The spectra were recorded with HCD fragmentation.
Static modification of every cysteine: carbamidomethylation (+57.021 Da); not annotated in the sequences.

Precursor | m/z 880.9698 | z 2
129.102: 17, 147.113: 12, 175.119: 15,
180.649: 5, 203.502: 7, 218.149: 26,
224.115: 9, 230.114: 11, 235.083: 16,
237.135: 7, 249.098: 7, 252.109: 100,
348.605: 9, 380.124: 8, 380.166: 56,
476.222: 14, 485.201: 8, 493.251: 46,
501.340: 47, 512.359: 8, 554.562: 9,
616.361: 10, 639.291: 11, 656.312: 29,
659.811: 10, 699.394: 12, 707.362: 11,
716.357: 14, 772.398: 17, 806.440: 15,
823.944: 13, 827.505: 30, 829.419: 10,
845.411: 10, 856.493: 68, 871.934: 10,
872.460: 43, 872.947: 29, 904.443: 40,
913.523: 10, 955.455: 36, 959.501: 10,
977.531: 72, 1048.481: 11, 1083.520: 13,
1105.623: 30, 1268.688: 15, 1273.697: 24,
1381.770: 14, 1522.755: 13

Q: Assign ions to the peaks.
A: y1 +K 147.113 | y2 +A 218.149 | y5 +GII 501.340 | y6 +N(deam) 616.361 | y9 +PYT 977.531 | y10 +K 1105.623 | y11 +Y 1268.688 | y12 +L 1381.770 | y14²⁺ +HQ 823.944 | b2 +NH 252.109 | b3 +Q 380.166 | b4 +L 493.251 | b5 +Y 656.312 | b13²⁺ 772.398 | y1-H2O 129.102 | y7-H2O 699.394 | b2-NH3 235.083 | b4-NH3 476.222 | b5-NH3 639.291 | a2 224.115 | prec-NH3²⁺ 872.460

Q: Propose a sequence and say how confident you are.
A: NHQLYKPYTN(deam)GIIAK (99%)

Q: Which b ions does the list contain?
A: b2, b3, b4, b5 and b13.

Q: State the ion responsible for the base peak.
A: What appears at m/z 252.109 is b2, namely the first 2 residues (NH), charge 1+.